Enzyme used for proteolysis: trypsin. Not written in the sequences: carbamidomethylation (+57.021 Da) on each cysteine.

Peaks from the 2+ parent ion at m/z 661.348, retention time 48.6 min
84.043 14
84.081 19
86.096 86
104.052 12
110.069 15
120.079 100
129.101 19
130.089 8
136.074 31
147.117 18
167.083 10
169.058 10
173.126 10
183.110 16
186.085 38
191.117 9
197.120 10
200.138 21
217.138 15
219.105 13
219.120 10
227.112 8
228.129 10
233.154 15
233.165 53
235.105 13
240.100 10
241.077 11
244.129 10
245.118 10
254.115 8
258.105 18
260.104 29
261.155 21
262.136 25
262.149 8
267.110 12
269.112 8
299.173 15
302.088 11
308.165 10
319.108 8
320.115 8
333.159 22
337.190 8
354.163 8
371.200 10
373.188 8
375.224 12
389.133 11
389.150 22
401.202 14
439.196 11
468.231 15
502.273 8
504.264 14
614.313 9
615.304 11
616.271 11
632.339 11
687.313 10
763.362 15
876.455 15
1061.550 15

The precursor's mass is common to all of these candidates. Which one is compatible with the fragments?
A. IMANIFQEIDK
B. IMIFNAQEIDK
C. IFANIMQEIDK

Best fit: C
Matched b and y ions: 3 for A, 3 for B and 7 for C.

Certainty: 99%
Peak assignments: 262.136: y2, 375.224: y3, 504.264: y4, 763.362: y6, 876.455: y7, 1061.550: y9, 261.155: b2, 129.101: y1-18, 244.129: y2-18, 614.313: y5-18, 615.304: y5-17, 373.188: y6-18^2, 233.165: a2, 389.150: int. MQE, 84.043: Imm-E-18, 84.081: Imm-K-17, 86.096: Imm-L/I, 104.052: Imm-M, 120.079: Imm-F